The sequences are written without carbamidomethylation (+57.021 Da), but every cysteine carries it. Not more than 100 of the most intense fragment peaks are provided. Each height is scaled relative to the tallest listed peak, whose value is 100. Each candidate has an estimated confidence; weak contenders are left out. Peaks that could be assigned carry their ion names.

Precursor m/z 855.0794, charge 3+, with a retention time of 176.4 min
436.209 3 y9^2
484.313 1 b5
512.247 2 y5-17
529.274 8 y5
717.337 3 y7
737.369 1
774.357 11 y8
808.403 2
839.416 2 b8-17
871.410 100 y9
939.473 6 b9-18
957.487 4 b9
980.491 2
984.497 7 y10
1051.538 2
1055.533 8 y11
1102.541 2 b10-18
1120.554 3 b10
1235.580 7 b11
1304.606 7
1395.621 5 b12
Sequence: LISAVENETYDCIAIPGGMPGAER [90%]
Calculated monoisotopic mass: 2562.2094 Da | Precursor error: +2.7 ppm | Protein match: DJ-1 family protein (BN1205_031580, B9PZH8) | Residues: 127-150 | Order not fixed by the main ion series: L1-V5, E6-T9, G18-M19, P20-R24

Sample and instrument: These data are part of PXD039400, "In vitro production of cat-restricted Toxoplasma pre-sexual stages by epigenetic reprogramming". Organisms in this study: Homo sapiens and Toxoplasma gondii RH. Proteolysis was carried out with trypsin. Data acquired on Q Exactive HF.